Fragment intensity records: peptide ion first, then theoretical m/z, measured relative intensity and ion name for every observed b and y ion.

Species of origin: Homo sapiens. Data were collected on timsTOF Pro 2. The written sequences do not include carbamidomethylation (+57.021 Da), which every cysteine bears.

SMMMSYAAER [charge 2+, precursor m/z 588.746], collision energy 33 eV
219.080 25 [b2]
350.120 48 [b3]
375.199 32 [y3]
446.236 3 [y4]
609.299 30 [y5]
696.331 100 [y6]
827.372 41 [y7]
958.412 26 [y8]
1089.453 36 [y9]

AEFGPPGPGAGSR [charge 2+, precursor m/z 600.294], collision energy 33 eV
319.172 25 [y3]
405.177 57 [b4]
447.231 57 [y5]
502.230 35 [b5]
544.284 42 [y6]
601.305 47 [y7]
656.304 46 [b7]
698.358 42 [y8]
795.411 57 [y9]
810.378 12 [b9]
852.432 100 [y10]
938.437 56 [b11]
999.501 47 [y11]
1025.469 18 [b12]

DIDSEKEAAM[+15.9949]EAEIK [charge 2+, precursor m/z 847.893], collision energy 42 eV
389.239 93 [y3]
431.177 73 [b4]
736.355 100 [y6]
807.392 46 [y7]
878.429 20 [y8]
959.432 72 [b9]
1007.471 62 [y9]
1135.566 35 [y10]

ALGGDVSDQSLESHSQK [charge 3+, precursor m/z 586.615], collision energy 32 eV
299.171 36 [b4]
362.203 60 [y3]
414.198 24 [b5]
458.230 47 [y8^2]
499.262 16 [y4]
513.267 39 [b6]
579.773 25 [y10^2]
586.294 60 [y5]
600.299 34 [b7]
623.289 100 [y11^2]
672.823 40 [y12^2]
715.326 25 [b8]
715.337 43 [y6]
730.337 34 [y13^2]
758.847 43 [y14^2]
787.358 60 [y15^2]
828.421 33 [y7]
843.384 30 [b9]
843.900 29 [y16^2]
915.453 55 [y8]
930.416 28 [b10]
1043.500 50 [b11]
1043.512 29 [y9]
1158.539 46 [y10]
1245.571 20 [y11]
1344.639 16 [y12]

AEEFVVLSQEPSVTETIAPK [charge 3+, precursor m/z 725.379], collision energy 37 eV
244.166 100 [y2]
330.130 68 [b3]
477.198 68 [b4]
521.793 76 [y10^2]
529.334 20 [y5]
576.266 68 [b5]
658.377 39 [y6]
675.335 70 [b6]
693.859 75 [y13^2]
759.425 42 [y7]
788.419 70 [b7]
799.935 24 [y15^2]
858.493 58 [y8]
875.451 72 [b8]
945.525 31 [y9]
987.525 42 [y18^2]
1003.509 56 [b9]
1042.578 84 [y10]
1171.620 42 [y11]
1386.711 48 [y13]

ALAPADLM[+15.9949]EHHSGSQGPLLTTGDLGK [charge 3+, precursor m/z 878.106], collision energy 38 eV
317.218 90 [y3]
424.255 76 [b5]
489.267 59 [y5]
507.795 95 [y10^2]
536.306 80 [y11^2]
590.314 52 [y6]
652.366 35 [b7]
691.362 73 [y7]
717.328 67 [b14^2]
781.357 11 [b15^2]
804.446 91 [y8]
809.868 16 [b16^2]
914.936 64 [b18^2]
990.976 100 [y19^2]
1014.583 52 [y10]
1047.518 56 [y20^2]
1071.604 41 [y11]
1105.031 36 [y21^2]
1140.550 55 [y22^2]
1158.550 65 [b23^2]
1189.076 93 [y23^2]
1215.092 81 [b24^2]
1224.595 11 [y24^2]
1243.603 50 [b25^2]

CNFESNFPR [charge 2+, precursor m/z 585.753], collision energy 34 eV
272.172 48 [y2]
275.081 56 [b2]
419.240 74 [y3]
422.149 47 [b3]
533.283 32 [y4]
551.192 71 [b4]
620.315 100 [y5]
749.358 68 [y6]
752.267 62 [b6]
896.426 47 [y7]
1010.469 10 [y8]

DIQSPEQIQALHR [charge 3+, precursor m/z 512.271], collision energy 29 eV
425.262 45 [y3]
496.299 71 [y4]
546.301 71 [y9^2]
589.817 62 [y10^2]
624.358 100 [y5]
737.442 41 [y6]
798.363 85 [b7]
865.500 55 [y7]
994.543 43 [y8]
1091.596 21 [y9]

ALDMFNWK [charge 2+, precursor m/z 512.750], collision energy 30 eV
333.192 28 [y2]
447.235 100 [y3]
594.303 75 [y4]
725.344 66 [y5]
840.371 96 [y6]
953.455 57 [y7]

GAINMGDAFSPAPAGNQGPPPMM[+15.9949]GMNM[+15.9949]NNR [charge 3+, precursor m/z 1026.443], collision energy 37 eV
403.205 46 [y3]
487.233 45 [b5]
544.255 69 [b6]
659.282 50 [b7]
662.767 84 [y11^2]
664.283 55 [y5]
711.293 57 [y12^2]
730.319 71 [b8]
739.804 81 [y13^2]
795.324 36 [y6]
803.833 92 [y14^2]
852.345 29 [y7]
877.387 62 [b9]
889.365 42 [y16^2]
964.419 39 [b10]
973.410 100 [y18^2]
1008.929 85 [y19^2]
1057.455 46 [y20^2]
1100.971 85 [y21^2]
1132.509 44 [b12]
1174.506 56 [y22^2]
1296.048 77 [y25^2]
1357.620 11 [b15]
1421.579 59 [y12]
1471.663 28 [b16]